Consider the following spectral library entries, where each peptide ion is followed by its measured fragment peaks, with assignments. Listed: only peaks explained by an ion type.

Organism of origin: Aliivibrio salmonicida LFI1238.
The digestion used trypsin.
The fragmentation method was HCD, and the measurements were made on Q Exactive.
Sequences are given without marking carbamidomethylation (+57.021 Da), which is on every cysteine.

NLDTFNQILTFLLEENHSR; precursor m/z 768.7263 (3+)
175.119 / 19 [y1+]
197.128 / 13 [internal-LT-H2O]
199.180 / 10 [internal-IL-CO]
200.139 / 100 [a2+]
201.123 / 11 [internal-LD-CO]
211.107 / 17 [b2-NH3+]
215.139 / 8 [internal-LT]
217.082 / 10 [internal-DT]
221.128 / 4 [internal-TF-CO]
227.175 / 9 [internal-IL]
228.134 / 37 [b2+]
229.118 / 12 [internal-LD]
242.150 / 14 [internal-QI]
243.109 / 23 [internal-NQ]
249.123 / 8 [internal-TF]
262.118 / 11 [internal-FN]
262.151 / 9 [y2+]
326.134 / 4 [b3-NH3+]
343.161 / 14 [b3+]
356.193 / 14 [internal-NQI]
390.177 / 10 [internal-FNQ]
399.209 / 8 [y3+]
513.253 / 16 [y4+]
642.293 / 17 [y5+]
771.336 / 24 [y6+]
884.421 / 34 [y7+]
997.505 / 22 [y8+]
1144.570 / 25 [y9+]
1245.623 / 45 [y10+]
1340.684 / 7 [y11-H2O+]
1358.707 / 40 [y11+]
1471.789 / 10 [y12+]
1472.798 / 11 [y12+ 13C]
Conf.: confident

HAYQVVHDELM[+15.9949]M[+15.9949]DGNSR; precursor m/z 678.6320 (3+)
175.119 / 25 [y1+]
181.108 / 50 [a2+]
209.103 / 100 [b2+]
354.156 / 19 [b3-H2O+]
363.166 / 19 [internal-AYQ]
391.197 / 12 [internal-YQV]
418.214 / 13 [b7++]
433.215 / 62 [y4+]
462.235 / 10 [internal-AYQV]
475.728 / 32 [b8++]
500.225 / 19 [b4+]
540.249 / 46 [b9++]
548.241 / 13 [y5+]
596.791 / 17 [b10++]
599.293 / 29 [b5+]
631.279 / 20 [y6-CH4SO+]
636.768 / 17 [y11-CH4SO++]
657.298 / 35 [prec-CH4SO+++]
668.767 / 11 [y11++]
670.364 / 9 [a6+]
695.278 / 13 [y6+]
698.361 / 38 [b6+]
778.314 / 18 [y7-CH4SO+]
1020.436 / 11 [y9-CH4SO+]
1135.469 / 19 [y10-CH4SO+]
1272.527 / 10 [y11-CH4SO+]
Conf.: confident

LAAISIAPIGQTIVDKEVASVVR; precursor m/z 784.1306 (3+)
171.113 / 10 [internal-IG]
173.128 / 100 [internal-IS-CO]
175.119 / 23 [y1+]
183.149 / 22 [internal-PI-CO]
185.128 / 89 [b2+]
197.129 / 10 [internal-TI-H2O]
201.123 / 58 [internal-IS]
211.144 / 20 [internal-PI]
215.139 / 8 [internal-TI]
254.150 / 21 [internal-AIS-H2O]
256.165 / 82 [b3+]
268.166 / 10 [internal-PIG]
272.160 / 20 [internal-AIS]
325.187 / 24 [internal-QTI-H2O]
343.198 / 16 [internal-QTI]
396.225 / 15 [internal-PIGQ]
438.271 / 23 [b5-H2O+]
456.281 / 13 [b5+]
531.323 / 11 [y5+]
630.394 / 8 [y6+]
750.922 / 26 [y14++]
759.436 / 12 [y7+]
847.482 / 10 [y16-NH3++]
855.991 / 90 [y16++]
887.532 / 21 [y8+]
891.511 / 46 [y17++]
991.569 / 22 [y19++]
1002.561 / 24 [y9+]
1101.626 / 29 [y10+]
1214.714 / 17 [y11+]
1315.760 / 21 [y12+]
1500.835 / 17 [y14+]
1710.969 / 11 [y16+]
Conf.: confident

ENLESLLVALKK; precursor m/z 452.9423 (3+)
102.055 / 33 [a1+]
129.102 / 100 [y1-H2O+]
130.086 / 15 [y1-NH3+]
147.113 / 30 [y1+]
226.082 / 31 [b2-H2O+]
230.169 / 5 [y4++]
244.093 / 10 [b2+]
257.197 / 7 [y2-H2O+]
275.208 / 27 [y2+]
279.702 / 6 [y5++]
284.197 / 15 [internal-LVA]
312.155 / 17 [internal-LES-H2O]
314.208 / 6 [internal-SLL]
330.166 / 11 [internal-LES]
336.245 / 10 [y6++]
339.166 / 15 [b3-H2O+]
357.177 / 5 [b3+]
388.293 / 14 [y3+]
392.786 / 5 [y7++]
436.303 / 18 [y8++]
459.330 / 53 [y4+]
491.819 / 24 [y9-H2O++]
558.398 / 55 [y5+]
671.481 / 37 [y6+]
784.564 / 5 [y7+]
871.599 / 10 [y8+]
Conf.: confident

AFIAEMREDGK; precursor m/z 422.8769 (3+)
88.040 / 4 [immonium D]
102.055 / 6 [immonium E]
120.081 / 100 [immonium F]
129.102 / 37 [y1-H2O+]
130.086 / 10 [y1-NH3+]
147.113 / 15 [y1+]
157.133 / 20 [internal-IA-CO]
173.092 / 4 [internal-AE-CO]
185.128 / 10 [internal-IA]
186.124 / 4 [y2-H2O+]
187.108 / 3 [y2-NH3+]
191.118 / 56 [a2+]
201.087 / 3 [internal-AE]
204.134 / 25 [y2+]
219.113 / 14 [b2+]
233.165 / 12 [internal-FI-CO]
261.158 / 3 [internal-FI]
319.161 / 1 [y3+]
368.176 / 4 [y6++]
468.216 / 17 [y8++]
524.759 / 14 [y9++]
532.218 / 3 [internal-MRED]
735.346 / 4 [y6+]
864.387 / 6 [y7+]
935.423 / 9 [y8+]
Conf.: confident